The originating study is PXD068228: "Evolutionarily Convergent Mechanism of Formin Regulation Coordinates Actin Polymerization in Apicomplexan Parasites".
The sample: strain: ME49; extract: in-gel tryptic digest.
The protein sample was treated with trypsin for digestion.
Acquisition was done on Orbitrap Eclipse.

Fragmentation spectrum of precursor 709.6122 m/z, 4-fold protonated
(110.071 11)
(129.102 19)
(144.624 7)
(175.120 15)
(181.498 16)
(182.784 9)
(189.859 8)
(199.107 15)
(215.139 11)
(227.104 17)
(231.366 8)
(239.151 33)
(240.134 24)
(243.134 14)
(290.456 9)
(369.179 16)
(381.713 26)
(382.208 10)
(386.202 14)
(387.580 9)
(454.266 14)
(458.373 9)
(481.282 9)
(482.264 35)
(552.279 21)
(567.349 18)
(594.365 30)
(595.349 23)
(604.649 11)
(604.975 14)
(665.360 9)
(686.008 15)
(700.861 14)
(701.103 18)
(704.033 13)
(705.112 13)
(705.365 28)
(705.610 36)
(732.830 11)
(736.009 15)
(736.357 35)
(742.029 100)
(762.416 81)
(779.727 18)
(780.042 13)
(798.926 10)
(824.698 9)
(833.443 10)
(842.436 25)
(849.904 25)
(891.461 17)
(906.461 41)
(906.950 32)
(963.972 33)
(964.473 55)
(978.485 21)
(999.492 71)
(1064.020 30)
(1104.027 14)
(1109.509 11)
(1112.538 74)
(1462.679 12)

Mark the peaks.
175.120: y1, 552.279: y4, 665.360: y5, 762.416: y6, 381.713: y6(2+), 891.461: y7, 978.485: y8, 906.461: y15(2+), 963.972: y16(2+), 999.492: y17(2+), 1064.020: y18(2+), 1112.538: y19(2+), 742.029: y19(3+), 779.727: y20(3+), 386.202: b3, 1104.027: y19-17(2+), 239.151: b2-18, 240.134: b2-17, 369.179: b3-17, 481.282: b4-18, 482.264: b4-17, 594.365: b5-18, 595.349: b5-17, 964.473: b17-17(2+), 705.112: prec-18(4+), 705.365: prec-17(4+), 199.107: internal PE-28, 215.139: internal LT, 227.104: internal PE, 243.134: internal EI, 110.071: Imm-H, 705.610: prec-17(4+)+i

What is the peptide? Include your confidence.
QKEIIPEADESVRPQHSEPLTFER
Match probability: 99%

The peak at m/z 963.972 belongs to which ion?
The peak at m/z 963.972 belongs to y16(2+), i.e. the last 16 residues (DESVRPQHSEPLTFER), charge 2+.

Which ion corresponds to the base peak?
The peak at m/z 742.029 belongs to y19(3+), i.e. the last 19 residues (PEADESVRPQHSEPLTFER), charge 3+.